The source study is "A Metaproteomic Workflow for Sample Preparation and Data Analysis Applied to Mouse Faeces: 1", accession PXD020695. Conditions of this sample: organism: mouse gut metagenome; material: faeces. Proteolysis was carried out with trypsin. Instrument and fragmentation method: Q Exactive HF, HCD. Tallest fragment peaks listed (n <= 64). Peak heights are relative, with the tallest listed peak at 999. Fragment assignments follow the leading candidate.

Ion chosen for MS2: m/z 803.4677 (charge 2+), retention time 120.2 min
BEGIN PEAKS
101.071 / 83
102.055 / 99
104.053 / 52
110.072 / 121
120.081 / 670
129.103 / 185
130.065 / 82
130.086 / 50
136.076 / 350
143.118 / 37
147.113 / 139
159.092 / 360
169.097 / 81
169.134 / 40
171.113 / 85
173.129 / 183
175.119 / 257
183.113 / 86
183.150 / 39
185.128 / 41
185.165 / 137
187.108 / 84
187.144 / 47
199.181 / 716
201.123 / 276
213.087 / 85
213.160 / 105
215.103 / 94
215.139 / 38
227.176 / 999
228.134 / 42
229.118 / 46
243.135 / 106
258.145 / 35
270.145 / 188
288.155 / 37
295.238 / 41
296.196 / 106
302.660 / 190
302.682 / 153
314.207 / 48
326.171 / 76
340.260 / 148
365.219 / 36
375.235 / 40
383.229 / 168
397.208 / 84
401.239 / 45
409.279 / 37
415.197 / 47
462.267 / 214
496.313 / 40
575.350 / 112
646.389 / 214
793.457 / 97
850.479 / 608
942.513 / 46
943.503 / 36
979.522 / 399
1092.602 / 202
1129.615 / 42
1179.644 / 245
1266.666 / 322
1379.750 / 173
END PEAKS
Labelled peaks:
175.119 → y1 +R
375.235 → y3 +SI
462.267 → y4 +S
575.350 → y5 +I
646.389 → y6 +A
793.457 → y7 +F
850.479 → y8 +G
979.522 → y9 +E
1092.602 → y10 +L
1179.644 → y11 +S
1266.666 → y12 +S
1379.750 → y13 +L
227.176 → b2 +IL
340.260 → b3 +L
409.279 → b4-H2O
496.313 → b5-H2O
199.181 → a2
173.129 → LS-CO internal
183.113 → LS-H2O internal
185.128 → AI internal
201.123 → LS internal
215.139 → LE-CO internal
243.135 → LE internal
270.145 → LSS-H2O internal
288.155 → LSS internal
296.196 → LLS-H2O internal
314.207 → LLS internal
401.239 → LLSS internal
102.055 → immonium E
120.081 → immonium F
Top hit: ILLSSLEGFAISSIR
How sure: 99%
Share of listed intensity explained: 67%
Bond coverage: 12 of 14
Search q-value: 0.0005
Order taken from the database: S13-I14